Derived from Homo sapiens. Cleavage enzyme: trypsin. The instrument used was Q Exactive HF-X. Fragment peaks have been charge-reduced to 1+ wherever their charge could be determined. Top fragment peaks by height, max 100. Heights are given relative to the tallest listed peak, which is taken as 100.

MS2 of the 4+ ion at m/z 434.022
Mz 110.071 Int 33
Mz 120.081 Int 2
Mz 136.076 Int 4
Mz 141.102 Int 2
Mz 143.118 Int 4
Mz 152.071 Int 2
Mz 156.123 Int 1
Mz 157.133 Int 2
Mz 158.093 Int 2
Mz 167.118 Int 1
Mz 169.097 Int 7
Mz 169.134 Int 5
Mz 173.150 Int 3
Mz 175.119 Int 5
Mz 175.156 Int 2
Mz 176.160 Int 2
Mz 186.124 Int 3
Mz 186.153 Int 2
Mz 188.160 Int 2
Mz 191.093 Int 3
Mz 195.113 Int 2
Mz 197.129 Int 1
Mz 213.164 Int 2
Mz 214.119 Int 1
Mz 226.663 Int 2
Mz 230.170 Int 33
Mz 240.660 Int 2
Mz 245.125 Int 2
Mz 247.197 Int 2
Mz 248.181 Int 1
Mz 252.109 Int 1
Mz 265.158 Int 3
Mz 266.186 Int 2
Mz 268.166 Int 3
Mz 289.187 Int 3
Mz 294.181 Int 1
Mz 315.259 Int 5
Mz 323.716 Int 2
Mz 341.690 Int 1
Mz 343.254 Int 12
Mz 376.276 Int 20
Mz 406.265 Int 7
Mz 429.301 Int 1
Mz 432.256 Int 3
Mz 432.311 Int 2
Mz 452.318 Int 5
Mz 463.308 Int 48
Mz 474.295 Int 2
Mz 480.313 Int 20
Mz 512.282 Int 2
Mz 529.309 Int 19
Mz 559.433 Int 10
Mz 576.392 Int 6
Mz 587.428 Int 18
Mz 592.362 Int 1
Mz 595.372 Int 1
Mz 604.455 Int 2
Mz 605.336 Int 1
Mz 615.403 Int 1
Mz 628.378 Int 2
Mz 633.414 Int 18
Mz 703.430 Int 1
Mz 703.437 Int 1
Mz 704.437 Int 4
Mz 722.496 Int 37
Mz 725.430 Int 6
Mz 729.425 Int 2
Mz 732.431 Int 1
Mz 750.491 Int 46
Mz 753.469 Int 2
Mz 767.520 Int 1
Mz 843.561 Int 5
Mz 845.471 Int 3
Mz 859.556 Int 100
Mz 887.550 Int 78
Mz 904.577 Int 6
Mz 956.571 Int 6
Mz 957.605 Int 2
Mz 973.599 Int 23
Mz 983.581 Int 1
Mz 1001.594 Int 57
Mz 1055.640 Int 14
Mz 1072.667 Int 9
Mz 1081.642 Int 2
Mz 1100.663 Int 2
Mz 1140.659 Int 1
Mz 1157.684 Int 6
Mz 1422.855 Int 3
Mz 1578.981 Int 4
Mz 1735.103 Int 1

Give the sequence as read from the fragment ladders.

The precursor has m/z 434.022 and charge 4+, which gives a neutral mass of 1732.059 Da.

For the y series, read from the C-terminus and start from water plus a proton (19.018):
y1 376.276: +357.258 = K(+229.16)
y2 463.308: +87.032 = S
y3 576.392: +113.084 = L/I
y4 633.414: +57.022 = G
y? 983.581: +350.167 = a gap of unknown composition
Interval from the last y ion to the full peptide (MH+): 749.49 = possibly K(+229.16) + Y, after taking off the terminal +229.16 (order not shown)

In the b series, reading runs from the N-terminus and begins at a proton (1.007):
b1 587.428: +586.421 = K(+229.16) with the terminal +229.16
b2 750.491: +163.063 = Y
b3 887.550: +137.059 = H
b4 1001.594: +114.044 = N
b5 1100.663: +99.069 = V
b6 1157.684: +57.021 = G
Delta (MH+ - H2O - last b): 557.37 = a gap of unknown composition

Peptide match (tmt)-K(tmt)YHNVGLSK(tmt); calc. mass 1732.060 Da. The mass differences alone cannot distinguish L from I.

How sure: 0.99
Identified fragments:
  376.276 y1
  463.308 y2
  576.392 y3
  633.414 y4
  983.581 y7
  587.428 b1
  750.491 b2
  887.550 b3
  1001.594 b4
  1100.663 b5
  1157.684 b6
  615.403 y4-H2O
  1140.659 b6-NH3
  559.433 a1
  722.496 a2
  859.556 a3
  973.599 a4
  1072.667 a5
  186.124 internal-NV-CO
  214.119 internal-NV
  252.109 internal-HN
  110.071 imm H
  136.076 imm Y
  230.170 whole tag